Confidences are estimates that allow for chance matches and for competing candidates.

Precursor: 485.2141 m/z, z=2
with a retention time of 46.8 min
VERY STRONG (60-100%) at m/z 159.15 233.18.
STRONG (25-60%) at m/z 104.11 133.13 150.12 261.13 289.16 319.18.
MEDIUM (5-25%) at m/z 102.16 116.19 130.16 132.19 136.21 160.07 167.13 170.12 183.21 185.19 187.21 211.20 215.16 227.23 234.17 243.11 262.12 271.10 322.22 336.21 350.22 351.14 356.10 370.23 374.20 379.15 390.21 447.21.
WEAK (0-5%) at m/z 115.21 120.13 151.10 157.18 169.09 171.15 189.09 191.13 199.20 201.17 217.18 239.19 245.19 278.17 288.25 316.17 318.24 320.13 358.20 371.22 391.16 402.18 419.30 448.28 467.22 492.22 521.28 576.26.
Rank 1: EMLPYWM
Match probability: 80%
Measured neutral mass: 968.414 Da
Peak assignments: 102.16 = a1, 104.11 = Imm-M, 136.21 = Imm-Y, 150.12 = y1, 159.15 = Imm-W, 233.18 = a2, 243.11 = b2-H2O, 261.13 = b2, 336.21 = y2, 374.20 = b3

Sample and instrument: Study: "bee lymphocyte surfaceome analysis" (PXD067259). Organism: Apis mellifera. The sample: material: hemocytes; extract: cell-surface tryptic shaving peptides. Cleavage enzyme: trypsin. Instrument and fragmentation method: Orbitrap Exploris 240, HCD. Fragment masses are of low resolution, good to about 0.5 m/z.